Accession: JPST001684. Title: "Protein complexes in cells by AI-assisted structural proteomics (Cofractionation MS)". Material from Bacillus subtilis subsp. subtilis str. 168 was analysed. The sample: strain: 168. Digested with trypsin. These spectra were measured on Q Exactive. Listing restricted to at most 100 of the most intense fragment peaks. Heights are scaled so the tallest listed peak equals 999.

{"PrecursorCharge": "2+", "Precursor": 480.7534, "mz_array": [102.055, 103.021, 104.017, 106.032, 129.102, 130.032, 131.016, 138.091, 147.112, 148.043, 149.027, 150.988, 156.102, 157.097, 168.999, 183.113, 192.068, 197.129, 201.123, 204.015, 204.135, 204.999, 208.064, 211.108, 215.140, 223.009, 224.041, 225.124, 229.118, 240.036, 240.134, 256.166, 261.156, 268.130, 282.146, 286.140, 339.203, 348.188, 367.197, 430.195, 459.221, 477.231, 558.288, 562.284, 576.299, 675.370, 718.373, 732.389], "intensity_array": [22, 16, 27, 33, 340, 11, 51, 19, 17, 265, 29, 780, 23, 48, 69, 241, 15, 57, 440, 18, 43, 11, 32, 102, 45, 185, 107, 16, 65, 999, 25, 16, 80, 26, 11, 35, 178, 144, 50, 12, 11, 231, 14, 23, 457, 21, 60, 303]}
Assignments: no assignments
Candidate: unassigned